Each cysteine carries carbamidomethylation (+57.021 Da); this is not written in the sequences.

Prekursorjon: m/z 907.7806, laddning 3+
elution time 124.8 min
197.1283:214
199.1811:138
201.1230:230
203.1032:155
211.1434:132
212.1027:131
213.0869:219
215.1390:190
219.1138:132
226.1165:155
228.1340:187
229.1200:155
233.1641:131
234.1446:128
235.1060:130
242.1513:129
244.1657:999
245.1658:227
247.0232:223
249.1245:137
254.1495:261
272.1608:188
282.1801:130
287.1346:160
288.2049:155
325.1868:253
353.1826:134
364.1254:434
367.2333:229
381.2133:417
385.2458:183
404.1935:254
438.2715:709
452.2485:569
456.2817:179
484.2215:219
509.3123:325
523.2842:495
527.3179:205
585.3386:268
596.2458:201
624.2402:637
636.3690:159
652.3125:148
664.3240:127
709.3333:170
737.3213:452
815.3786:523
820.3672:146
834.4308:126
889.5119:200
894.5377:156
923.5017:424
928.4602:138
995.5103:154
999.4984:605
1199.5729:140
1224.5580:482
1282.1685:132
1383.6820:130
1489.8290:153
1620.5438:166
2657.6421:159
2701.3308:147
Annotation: y(2) at 244.17 | internal-SIA-H2O at 254.15 | internal-SIA at 272.16 | internal-TGQ at 287.13 | b(3) at 364.13 | y(3) at 404.19 | a(5) at 596.25 | b(5) at 624.24 | y(5) at 652.31 | a(6) at 709.33 | b(6) at 737.32 | y(6) at 815.38 | b(7)-H2O at 820.37 | y(7) at 928.46 | y(8) at 999.50 | b(11) at 1224.56
First choice: [-17.0265]-QHDPYITSIADLTGQVALYTFCPK (probable, 90%)
Modifications: cyclisation to pyroglutamate on the N-terminus | Formula: C124H185N29O38S | Precursor error: +1.6 ppm | Explained intensity: 37% | Bonds covered: 10 of 23 | Measured neutral mass: 2720.320 Da

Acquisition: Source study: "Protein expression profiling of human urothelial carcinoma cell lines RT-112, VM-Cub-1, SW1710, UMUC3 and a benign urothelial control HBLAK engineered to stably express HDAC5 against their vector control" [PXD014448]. The specimen is from Homo sapiens. The sample: strain: UM-UC-3; material: cultured cells; genotype: HDAC5 overexpression (lentiviral); health: urothelial carcinoma; medium: DMEM GlutaMAX with 10% fetal calf serum. enzyme=trypsin. Fragmentation: HCD; instrument: Q Exactive.